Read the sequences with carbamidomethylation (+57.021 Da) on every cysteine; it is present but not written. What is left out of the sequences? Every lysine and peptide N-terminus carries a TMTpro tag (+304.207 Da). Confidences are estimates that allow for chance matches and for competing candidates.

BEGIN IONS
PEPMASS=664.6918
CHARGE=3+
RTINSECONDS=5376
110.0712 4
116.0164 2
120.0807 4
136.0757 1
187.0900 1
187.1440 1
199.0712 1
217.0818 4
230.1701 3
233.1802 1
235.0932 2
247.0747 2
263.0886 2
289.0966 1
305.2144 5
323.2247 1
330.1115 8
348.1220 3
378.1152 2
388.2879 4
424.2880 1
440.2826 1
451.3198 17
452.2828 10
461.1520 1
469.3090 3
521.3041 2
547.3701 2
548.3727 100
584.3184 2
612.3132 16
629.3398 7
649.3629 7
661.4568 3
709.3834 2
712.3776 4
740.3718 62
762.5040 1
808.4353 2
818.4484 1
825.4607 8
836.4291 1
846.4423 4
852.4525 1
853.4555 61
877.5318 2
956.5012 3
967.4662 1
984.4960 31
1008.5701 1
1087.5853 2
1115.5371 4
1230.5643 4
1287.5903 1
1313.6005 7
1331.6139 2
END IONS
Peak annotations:
451.32	y1 +K
548.37	y2 +P
661.46	y3 +L
762.50	y4 +T
877.53	y5 +D
1008.57	y6 +M
452.28	b1 +F
612.31	b2 +C
740.37	b3 +Q
853.46	b4 +L
984.50	b5 +M
1115.54	b6 +M
1230.56	b7 +D
1331.61	b8 +T
836.43	b4-NH3
967.47	b5-NH3
1313.60	b8-H2O
424.29	a1
584.32	a2
712.38	a3
825.46	a4
956.50	a5
199.07	DT-H2O internal
217.08	DT internal
235.09	MM-CO internal
247.07	MD internal
263.09	MM internal
289.10	CQ internal
330.11	MDT-H2O internal
348.12	MDT internal
378.12	MMD internal
120.08	F immonium
305.21	intact tag
Candidate sequences:
* FCQLMMDTLPK 99%
Calculated monoisotopic mass: 1991.0539 Da
Precursor mass error: -0.2 ppm
From protein: Exocyst complex component 6 (Exoc6, O54923)
Residues: 177-187
Protein's organism: Rattus norvegicus
Order taken from the database: none

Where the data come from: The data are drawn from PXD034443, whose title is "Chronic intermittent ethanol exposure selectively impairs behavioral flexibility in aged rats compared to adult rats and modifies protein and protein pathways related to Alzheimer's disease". Material from Rattus norvegicus was analysed. Recorded for this sample: material: hippocampus; time: young adult (8 weeks old at start); tmt mix: ethanol gavage and water gavage rats; fraction: 15. The proteins underwent trypsin digestion. Data acquired on Q Exactive HF.